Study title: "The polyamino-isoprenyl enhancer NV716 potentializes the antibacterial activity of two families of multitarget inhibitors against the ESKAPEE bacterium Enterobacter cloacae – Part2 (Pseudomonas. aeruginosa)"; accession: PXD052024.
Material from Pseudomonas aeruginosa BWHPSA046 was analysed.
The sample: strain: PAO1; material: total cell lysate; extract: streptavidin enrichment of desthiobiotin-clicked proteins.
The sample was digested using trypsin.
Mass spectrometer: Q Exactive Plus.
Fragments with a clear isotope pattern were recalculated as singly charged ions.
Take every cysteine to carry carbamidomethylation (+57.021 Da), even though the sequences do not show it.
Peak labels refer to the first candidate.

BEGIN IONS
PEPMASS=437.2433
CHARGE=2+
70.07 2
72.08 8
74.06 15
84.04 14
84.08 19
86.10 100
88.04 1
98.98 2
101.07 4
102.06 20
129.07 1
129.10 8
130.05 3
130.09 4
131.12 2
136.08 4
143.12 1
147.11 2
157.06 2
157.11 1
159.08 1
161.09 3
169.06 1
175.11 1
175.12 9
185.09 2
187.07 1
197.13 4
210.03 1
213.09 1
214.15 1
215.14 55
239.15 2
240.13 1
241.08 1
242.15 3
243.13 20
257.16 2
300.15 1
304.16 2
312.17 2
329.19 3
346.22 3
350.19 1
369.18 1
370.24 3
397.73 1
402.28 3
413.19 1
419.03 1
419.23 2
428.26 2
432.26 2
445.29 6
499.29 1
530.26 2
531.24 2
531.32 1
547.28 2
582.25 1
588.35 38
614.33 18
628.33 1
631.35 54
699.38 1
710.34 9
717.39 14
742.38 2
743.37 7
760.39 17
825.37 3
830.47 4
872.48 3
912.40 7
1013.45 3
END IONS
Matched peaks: 175.12 y1 +R; 346.22 y2 +K(carb); 445.29 y3 +V; 631.35 y5 +GE; 760.39 y6 +E; 243.13 b2 +LE; 300.15 b3 +G; 699.38 b6 +EVK(carb); 350.19 b6(2+); 157.11 y1-H2O; 329.19 y2-NH3; 428.26 y3-NH3; 614.33 y5-NH3; 742.38 y6-H2O; 743.37 y6-NH3; 215.14 a2; 159.08 int(EG-CO); 169.06 int(EG-H2O); 187.07 int(EG); 72.08 immonium V; 84.04 immonium E-H2O; 86.10 immonium L/I; 102.06 immonium E
Suggested sequence: LEGEVK(carb)R
ID confidence: 0.90
Error: +0.5 ppm
Matched intensity: 63%
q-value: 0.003
Protein: Valine--tRNA ligase (valS, Q9HXH0)
Residues: 898-904
Observed mass: 872.472 Da